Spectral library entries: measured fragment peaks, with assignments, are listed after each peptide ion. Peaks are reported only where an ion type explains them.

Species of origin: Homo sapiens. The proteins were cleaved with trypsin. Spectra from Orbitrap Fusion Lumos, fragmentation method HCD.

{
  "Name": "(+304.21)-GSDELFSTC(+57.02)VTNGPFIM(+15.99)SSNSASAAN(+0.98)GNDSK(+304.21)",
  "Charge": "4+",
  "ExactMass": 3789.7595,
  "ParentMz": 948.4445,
  "ms2": [[1615.752, 9, "b12"], [1400.666, 15, "b10"], [1301.601, 12, "b9"], [1239.613, 8, "y10"], [1168.576, 21, "y9"], [1141.569, 18, "b8"], [1123.559, 15, "b8-18"], [1081.543, 16, "y8"], [1040.522, 16, "b7"], [1022.510, 11, "b7-18"], [1010.507, 32, "y7"], [953.489, 61, "b6"], [939.470, 43, "y6"], [824.443, 59, "y5"], [806.422, 100, "b5"], [767.421, 14, "y4"], [693.337, 43, "b4"], [653.377, 23, "y3"], [564.295, 14, "b3"], [538.352, 50, "y2"], [451.320, 28, "y1"], [155.082, 26, "int(GP)"], [120.081, 39, "F immonium"]]
}
Confidence: 95%

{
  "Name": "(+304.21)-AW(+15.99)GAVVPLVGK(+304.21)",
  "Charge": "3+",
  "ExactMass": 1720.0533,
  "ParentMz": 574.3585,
  "ms2": [[904.520, 53, "b6"], [876.525, 4, "a6"], [817.546, 61, "y5"], [805.453, 100, "b5"], [777.458, 11, "a5"], [720.494, 14, "y4"], [706.384, 95, "b4"], [678.390, 9, "a4"], [635.348, 33, "b3"], [607.410, 65, "y3"], [578.326, 8, "b2"], [508.342, 87, "y2"], [451.321, 29, "y1"], [409.277, 17, "y5^2"], [376.252, 11, "b1"], [367.234, 2, "int(AVVP)"], [310.212, 10, "int(VPL)"], [305.214, 6, "intact tag"], [213.160, 2, "int(LV)"], [211.144, 37, "int(PL)"], [197.128, 2, "int(VP)"], [185.165, 3, "int(LV-28)"], [183.149, 43, "int(PL-28)"]]
}
Confidence: 90%